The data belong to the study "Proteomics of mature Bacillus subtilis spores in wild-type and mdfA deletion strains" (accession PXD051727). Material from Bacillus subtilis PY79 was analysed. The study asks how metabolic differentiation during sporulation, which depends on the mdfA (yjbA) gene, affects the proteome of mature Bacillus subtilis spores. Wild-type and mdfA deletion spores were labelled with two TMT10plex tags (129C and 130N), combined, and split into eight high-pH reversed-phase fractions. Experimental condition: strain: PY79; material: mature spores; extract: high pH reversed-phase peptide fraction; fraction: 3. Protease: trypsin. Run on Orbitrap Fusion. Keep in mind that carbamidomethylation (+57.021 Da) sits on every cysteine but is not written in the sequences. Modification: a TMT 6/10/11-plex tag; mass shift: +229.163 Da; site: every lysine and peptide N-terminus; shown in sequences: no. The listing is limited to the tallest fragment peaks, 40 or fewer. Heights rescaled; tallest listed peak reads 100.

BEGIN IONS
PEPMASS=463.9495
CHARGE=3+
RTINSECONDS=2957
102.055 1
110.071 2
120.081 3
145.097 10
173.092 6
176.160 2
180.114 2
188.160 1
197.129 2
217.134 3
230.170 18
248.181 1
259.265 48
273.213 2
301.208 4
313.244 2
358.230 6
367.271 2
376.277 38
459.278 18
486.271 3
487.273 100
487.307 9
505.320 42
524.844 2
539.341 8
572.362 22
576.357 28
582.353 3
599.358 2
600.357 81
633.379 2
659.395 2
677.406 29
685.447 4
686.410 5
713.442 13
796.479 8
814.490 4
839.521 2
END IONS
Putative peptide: AGELITAEK
How sure: 99%
PTMs: only the fixed ones | Molecular formula: C56[13C]8H110N12[15N]2O19 | Calculated monoisotopic mass: 1388.8281 Da | Precursor mass error: -1.0 ppm | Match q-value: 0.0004 | Protein: Uncharacterized zinc protease YmfH (ymfH, O31766) | Protein positions: 347-355 | Measured neutral mass: 1388.827 Da | Order not fixed by the main ion series: none
Labelled peaks: 102.055: imm(E), 145.097: int(TA-CO), 173.092: int(TA), 230.170: intact tag, 273.213: a1, 301.208: b1, 358.230: b2, 376.277: y1, 459.278: a3, 487.273: b3, 487.307: y2-H2O, 505.320: y2, 572.362: a4, 576.357: y3, 582.353: b4-H2O, 600.357: b4, 659.395: y4-H2O, 677.406: y4, 685.447: a5, 713.442: b5, 796.479: b6-H2O, 814.490: b6